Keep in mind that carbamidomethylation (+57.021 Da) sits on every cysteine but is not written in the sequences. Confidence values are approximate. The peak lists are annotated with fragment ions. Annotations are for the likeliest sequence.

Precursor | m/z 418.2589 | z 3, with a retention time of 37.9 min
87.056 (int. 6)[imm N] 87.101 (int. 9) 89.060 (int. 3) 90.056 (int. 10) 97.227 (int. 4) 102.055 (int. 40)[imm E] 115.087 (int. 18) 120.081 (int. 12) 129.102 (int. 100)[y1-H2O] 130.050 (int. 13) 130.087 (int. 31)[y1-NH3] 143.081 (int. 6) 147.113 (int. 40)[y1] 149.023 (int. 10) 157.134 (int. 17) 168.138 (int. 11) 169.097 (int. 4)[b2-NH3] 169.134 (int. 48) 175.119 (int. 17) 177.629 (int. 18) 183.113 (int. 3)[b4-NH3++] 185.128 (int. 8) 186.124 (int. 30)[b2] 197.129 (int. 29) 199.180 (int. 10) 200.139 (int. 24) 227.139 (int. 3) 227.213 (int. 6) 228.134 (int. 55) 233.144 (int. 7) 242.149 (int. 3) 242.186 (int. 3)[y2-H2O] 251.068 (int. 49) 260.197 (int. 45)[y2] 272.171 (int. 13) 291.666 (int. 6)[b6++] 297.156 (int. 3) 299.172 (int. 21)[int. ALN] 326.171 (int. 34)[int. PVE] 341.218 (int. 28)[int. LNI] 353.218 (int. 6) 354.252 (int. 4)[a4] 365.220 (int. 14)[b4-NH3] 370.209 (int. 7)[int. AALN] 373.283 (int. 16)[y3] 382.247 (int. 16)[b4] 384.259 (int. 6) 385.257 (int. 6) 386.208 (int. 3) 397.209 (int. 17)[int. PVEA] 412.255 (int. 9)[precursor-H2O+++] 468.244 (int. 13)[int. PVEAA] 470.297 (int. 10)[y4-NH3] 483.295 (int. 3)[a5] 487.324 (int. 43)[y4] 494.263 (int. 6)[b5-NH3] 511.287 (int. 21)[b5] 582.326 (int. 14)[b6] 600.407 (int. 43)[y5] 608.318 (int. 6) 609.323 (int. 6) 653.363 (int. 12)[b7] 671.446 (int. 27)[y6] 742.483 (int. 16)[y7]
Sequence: GKPVEAALNILK (0.99)
PTMs: none
Calculated mass: 1251.7551 Da
Error: -0.2 ppm
Intensity explained: 61%
Source protein: Large ribosomal subunit protein uL22 (rplV, Q1D770)
Protein positions: 26-37
Organism: Myxococcus xanthus

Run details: The sample is from Myxococcus xanthus DK 1622. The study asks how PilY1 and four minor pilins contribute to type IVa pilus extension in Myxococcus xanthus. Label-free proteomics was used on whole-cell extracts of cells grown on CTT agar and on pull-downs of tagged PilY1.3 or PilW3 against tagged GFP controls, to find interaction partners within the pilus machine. Conditions of this sample: strain: DK1622 derivative. The digesting enzyme was trypsin. Instrument: Q Exactive.